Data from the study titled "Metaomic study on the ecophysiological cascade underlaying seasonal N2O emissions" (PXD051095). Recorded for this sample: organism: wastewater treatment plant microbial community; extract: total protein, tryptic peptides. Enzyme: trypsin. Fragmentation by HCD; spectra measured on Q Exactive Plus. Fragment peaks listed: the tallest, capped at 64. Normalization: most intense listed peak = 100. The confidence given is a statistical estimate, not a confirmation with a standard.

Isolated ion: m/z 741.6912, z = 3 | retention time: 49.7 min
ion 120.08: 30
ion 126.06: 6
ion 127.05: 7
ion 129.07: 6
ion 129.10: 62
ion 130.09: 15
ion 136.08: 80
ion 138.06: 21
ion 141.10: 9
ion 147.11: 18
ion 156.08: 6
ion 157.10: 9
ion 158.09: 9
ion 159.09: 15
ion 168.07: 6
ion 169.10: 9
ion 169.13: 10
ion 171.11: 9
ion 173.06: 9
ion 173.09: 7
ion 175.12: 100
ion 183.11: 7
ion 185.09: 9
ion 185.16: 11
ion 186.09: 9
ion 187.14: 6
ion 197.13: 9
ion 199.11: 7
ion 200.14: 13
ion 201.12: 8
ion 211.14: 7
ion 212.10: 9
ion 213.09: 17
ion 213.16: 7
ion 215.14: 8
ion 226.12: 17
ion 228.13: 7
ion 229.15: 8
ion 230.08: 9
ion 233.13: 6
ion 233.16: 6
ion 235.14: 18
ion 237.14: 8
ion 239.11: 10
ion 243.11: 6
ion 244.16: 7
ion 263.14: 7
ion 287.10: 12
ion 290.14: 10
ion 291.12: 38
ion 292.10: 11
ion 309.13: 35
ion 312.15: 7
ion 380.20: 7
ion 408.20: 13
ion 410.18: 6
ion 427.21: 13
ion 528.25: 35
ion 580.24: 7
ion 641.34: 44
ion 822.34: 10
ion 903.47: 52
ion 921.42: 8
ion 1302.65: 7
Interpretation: GNHVGDGQGVGDNIYVITHDR
Certainty: leaning
Other contenders: GNHVGDGQGVGNDIYVITHDR [doubtful]
The fragments do not clearly separate these candidates.
Peaks accounted for (top candidate): 175.12: y1, 290.14: y2, 427.21: y3, 528.25: y4, 641.34: y5, 903.47: y7, 1302.65: y11, 309.13: b3, 408.20: b4, 580.24: b6, 822.34: b9, 921.42: b10, 158.09: y1-NH3, 410.18: y3-NH3, 291.12: b3-H2O, 292.10: b3-NH3, 380.20: a4, 129.10: int(VG-CO), 157.10: int(VG), 173.06: int(GD), 185.16: int(VI-CO), 186.09: int(GQ), 187.14: int(IT-CO), 197.13: int(IT-H2O), 200.14: int(NI-CO), 213.16: int(VI), 215.14: int(IT), 228.13: int(NI), 230.08: int(DN), 235.14: int(YV-CO), 237.14: int(HV), 239.11: int(TH), 243.11: int(GQG), 263.14: int(YV), 287.10: int(GDN), 136.08: immonium Y